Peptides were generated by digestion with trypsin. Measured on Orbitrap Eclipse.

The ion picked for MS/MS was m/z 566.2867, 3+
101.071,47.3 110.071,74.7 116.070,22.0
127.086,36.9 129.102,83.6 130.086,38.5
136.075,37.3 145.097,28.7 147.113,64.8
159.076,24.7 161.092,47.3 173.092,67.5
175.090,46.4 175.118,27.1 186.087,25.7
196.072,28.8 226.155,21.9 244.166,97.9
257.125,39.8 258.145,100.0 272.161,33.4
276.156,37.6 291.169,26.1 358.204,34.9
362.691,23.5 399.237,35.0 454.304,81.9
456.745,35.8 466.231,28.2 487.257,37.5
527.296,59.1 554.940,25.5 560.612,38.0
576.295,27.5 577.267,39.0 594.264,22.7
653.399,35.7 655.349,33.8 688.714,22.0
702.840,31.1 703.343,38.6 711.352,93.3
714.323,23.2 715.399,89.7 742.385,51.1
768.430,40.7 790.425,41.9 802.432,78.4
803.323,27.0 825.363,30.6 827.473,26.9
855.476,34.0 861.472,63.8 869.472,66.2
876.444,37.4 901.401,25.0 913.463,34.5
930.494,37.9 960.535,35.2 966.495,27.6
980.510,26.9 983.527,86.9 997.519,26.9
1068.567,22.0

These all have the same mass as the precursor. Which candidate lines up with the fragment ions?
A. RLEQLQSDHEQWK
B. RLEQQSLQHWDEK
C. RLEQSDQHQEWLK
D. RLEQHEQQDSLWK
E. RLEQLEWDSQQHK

B

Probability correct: 99%
Ion assignments: {"101.071": "immonium Q", "110.071": "immonium H", "127.086": "b2-NH3++", "129.102": "y1-H2O", "130.086": "y1-NH3", "147.113": "y1", "258.145": "y2-H2O", "276.156": "y2", "362.691": "b6-H2O++", "399.237": "b3", "527.296": "b4", "560.612": "precursor-NH3+++", "577.267": "y4", "655.349": "b5", "702.840": "b11-NH3++", "703.343": "b11-NH3++ isotope", "711.352": "b11++", "714.323": "y5", "742.385": "b6", "825.363": "y6-NH3", "827.473": "a7", "855.476": "b7", "966.495": "b8-NH3", "983.527": "b8"}